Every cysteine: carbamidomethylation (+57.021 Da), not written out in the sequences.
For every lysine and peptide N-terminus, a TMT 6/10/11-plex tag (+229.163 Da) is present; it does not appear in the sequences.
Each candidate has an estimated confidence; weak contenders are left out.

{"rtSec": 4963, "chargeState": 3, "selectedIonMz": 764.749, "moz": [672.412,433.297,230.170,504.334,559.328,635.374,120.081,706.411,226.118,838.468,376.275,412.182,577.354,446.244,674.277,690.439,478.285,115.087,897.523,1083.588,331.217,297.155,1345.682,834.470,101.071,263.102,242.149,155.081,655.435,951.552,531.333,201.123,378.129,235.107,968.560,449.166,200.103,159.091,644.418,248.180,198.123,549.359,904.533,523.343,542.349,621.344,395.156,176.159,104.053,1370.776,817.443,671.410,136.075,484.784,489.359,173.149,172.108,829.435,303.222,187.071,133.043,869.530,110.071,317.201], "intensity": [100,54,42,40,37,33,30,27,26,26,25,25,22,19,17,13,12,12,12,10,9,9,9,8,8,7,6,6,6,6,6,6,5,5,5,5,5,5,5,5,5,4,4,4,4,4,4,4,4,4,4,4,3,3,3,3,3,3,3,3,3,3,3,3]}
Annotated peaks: 101.071 -> immonium Q, 104.053 -> immonium M, 120.081 -> immonium F, 172.108 -> int. QA-CO, 187.071 -> int. AD, 198.123 -> int. PQ-CO, 200.103 -> int. QA, 226.118 -> int. PQ, 230.170 -> tag ion, 235.107 -> int. DF-CO, 242.149 -> int. LQ, 263.102 -> int. DF, 297.155 -> int. PQA, 317.201 -> b1, 376.275 -> y1, 378.129 -> int. DFD, 412.182 -> int. PQAD, 433.297 -> y2, 446.244 -> b2, 449.166 -> int. ADFD, 504.334 -> y3, 531.333 -> a3, 559.328 -> b3, 635.374 -> y4, 644.418 -> a4, 672.412 -> b4, 674.277 -> int. PQADFD, 706.411 -> y5, 817.443 -> y6-NH3, 834.470 -> y6, 869.530 -> a6, 897.523 -> b6, 968.560 -> b7, 1083.588 -> b8, 1345.682 -> b10
Best hit: SEILPQADFDLQAMAGK (near certain, 99%)
Modifications: only the fixed ones; Share of listed intensity explained: 76%; Cleavages seen: 14 of 16; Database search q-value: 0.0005; Protein: Zgc:153704 (ptgdsl1, I3JKI5); Organism: Oreochromis niloticus; Measured neutral mass: 2291.225 Da; Residues the ladder does not order: P5-Q6, F9-D10

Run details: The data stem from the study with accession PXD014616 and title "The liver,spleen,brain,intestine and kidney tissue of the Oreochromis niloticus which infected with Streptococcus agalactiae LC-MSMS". The sample was obtained from Oreochromis niloticus niloticus. Conditions of this sample: fraction: 10. Digested with trypsin. The instrument was Q Exactive, and the fragmentation method was HCD.